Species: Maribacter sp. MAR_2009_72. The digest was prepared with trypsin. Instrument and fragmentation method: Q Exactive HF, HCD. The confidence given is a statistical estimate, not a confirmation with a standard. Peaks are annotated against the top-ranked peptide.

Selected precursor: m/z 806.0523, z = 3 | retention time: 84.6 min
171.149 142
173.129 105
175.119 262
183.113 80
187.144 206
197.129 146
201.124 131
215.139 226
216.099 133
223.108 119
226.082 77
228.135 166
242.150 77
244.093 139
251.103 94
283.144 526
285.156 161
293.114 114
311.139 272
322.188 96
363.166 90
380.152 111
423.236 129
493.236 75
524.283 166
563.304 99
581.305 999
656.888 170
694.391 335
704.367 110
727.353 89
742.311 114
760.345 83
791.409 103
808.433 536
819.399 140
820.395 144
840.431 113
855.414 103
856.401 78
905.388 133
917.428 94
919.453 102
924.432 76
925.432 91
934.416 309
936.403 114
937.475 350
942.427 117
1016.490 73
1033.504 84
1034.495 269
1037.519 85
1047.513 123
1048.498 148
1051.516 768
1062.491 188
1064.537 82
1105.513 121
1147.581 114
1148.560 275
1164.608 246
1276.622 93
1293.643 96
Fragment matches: y1 at 175.119, y2 at 322.188, y3 at 423.236, y4 at 524.283, y5 at 581.305, y6 at 694.391, y7 at 808.433, y8 at 937.475, y9 at 1051.516, y10 at 1164.608, y11 at 1293.643, b2 at 311.139, y7-NH3 at 791.409, y9-H2O at 1033.504, y9-NH3 at 1034.495, y10-NH3 at 1147.581, y11-NH3 at 1276.622, y14-NH3^2 at 820.395, a2 at 283.144, int SL-CO at 173.129, int SL-H2O at 183.113, int SL at 201.124, int NT at 216.099, int SY-CO at 223.108, int NE-H2O at 226.082, int IN at 228.135, int NE at 244.093, int SY at 251.103, int NLG at 285.156, int YE at 293.114, int FNT at 363.166
Call: FYFNTSLSYEINENLGTTFR
Estimated confidence: 0.99
Error: -1.3 ppm; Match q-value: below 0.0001; Observed mass: 2415.135 Da; Stretches of unproven order: F1-Y2, F3-Y9